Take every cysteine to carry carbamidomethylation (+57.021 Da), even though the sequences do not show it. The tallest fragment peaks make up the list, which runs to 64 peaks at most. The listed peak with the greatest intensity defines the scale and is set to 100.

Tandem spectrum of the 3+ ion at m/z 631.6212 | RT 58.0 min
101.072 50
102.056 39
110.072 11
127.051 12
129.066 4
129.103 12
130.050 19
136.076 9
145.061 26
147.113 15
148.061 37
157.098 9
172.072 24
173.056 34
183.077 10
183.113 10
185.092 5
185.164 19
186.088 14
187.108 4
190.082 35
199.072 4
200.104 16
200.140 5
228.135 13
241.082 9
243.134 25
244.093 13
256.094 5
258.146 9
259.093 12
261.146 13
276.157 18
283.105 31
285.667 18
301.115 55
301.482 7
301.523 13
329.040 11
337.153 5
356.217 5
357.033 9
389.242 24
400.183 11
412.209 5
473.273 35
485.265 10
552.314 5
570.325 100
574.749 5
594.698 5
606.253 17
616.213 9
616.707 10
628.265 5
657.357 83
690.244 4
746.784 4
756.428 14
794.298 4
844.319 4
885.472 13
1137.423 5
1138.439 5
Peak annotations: [(147.113, "y1"), (473.273, "y4"), (570.325, "y5"), (285.667, "y5²⁺"), (657.357, "y6"), (756.428, "y7"), (885.472, "y8"), (200.104, "b2"), (606.253, "b5"), (129.103, "y1-H2O"), (228.135, "y4-H2O²⁺"), (552.314, "y5-H2O"), (183.077, "b2-NH3"), (101.072, "Imm-Q"), (102.056, "Imm-E"), (136.076, "Imm-Y")]
Leading candidate: AQENYEGSEEVSPPQTK [high]
PTMs: none | Mass error: -0.9 ppm | Intensity explained: 42% | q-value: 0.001 | Neutral mass: 1891.842 Da | Residues whose order the peaks leave open: A1-Q2, E3-Y5, E6-E9, P14-T16

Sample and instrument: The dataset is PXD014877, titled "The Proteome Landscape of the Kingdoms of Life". Experimental condition: organism: Gallus gallus; fraction: high-pH fraction 7. Proteins were proteolysed with trypsin. Fragment spectra were generated by HCD and measured on Q Exactive.